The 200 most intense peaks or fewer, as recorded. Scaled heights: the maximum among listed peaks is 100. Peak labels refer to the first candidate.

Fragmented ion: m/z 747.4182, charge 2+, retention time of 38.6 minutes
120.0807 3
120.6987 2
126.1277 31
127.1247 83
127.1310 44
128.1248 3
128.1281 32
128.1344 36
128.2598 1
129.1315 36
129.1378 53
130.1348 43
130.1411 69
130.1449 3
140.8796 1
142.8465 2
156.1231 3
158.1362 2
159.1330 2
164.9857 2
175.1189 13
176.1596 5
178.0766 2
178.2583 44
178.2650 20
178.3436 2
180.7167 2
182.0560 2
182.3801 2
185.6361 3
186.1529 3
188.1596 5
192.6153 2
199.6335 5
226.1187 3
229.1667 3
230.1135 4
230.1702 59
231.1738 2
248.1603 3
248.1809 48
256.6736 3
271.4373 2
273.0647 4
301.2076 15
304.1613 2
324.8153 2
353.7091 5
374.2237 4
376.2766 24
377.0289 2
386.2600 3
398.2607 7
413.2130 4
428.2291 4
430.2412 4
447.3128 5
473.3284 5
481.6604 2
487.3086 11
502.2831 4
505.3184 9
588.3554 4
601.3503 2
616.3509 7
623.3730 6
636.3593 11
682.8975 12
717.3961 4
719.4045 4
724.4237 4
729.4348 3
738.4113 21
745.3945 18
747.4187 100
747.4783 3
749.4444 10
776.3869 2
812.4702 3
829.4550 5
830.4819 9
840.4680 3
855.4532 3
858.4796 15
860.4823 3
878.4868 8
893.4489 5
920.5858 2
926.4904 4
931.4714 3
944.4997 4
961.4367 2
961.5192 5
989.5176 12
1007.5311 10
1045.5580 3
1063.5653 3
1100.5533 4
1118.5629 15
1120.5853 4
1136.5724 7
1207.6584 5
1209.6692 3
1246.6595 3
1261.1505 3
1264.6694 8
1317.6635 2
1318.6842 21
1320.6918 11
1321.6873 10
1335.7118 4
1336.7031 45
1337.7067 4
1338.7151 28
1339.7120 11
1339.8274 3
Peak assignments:
376.2766,y1
505.3184,y2
636.3593,y3
749.4444,y4
878.4868,y5
1007.5311,y6
682.8975,y7++
487.3086,b2
616.3509,b3
745.3945,b4
858.4796,b5
989.5176,b6
1118.5629,b7
860.4823,y5-H2O
840.4680,b5-H2O
1100.5533,b7-H2O
588.3554,a3
717.3961,a4
830.4819,a5
961.5192,a6
738.4113,precursor-H2O++
747.4187,precursor++
729.4348,int K(+229.16)EEL
230.1702,tag ion
126.1277,reporter ion
127.1247,reporter ion
127.1310,reporter ion
128.1248,reporter ion
128.1281,reporter ion
128.1344,reporter ion
129.1315,reporter ion
129.1378,reporter ion
130.1348,reporter ion
130.1411,reporter ion
130.1449,reporter ion
231.1738,tag ion isotope
Rank 1: EK(+229.16)EELMEK(+229.16) 99%
Modifications: a TMT 6/10/11-plex tag on K2 and a TMT 6/10/11-plex tag on K8; Molecular formula: C59[13C]8H114N12[15N]2O21S; Calculated monoisotopic mass: 1492.8213 Da; Share of listed intensity explained: 62%; Measured neutral mass: 1492.822 Da; Residues whose order the peaks leave open: none

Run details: Origin (species): Cricetulus griseus. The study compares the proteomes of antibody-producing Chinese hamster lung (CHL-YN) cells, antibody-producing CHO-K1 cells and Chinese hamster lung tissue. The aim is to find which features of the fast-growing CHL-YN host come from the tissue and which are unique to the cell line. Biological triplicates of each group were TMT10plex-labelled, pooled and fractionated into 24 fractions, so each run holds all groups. Recorded for this sample: tmt channels: CHO-K1-IgG cells, CHL-YN-IgG cells, lung tissue (triplicates); fraction: 23. Protease used: trypsin. Instrument: Orbitrap Fusion Lumos, HCD.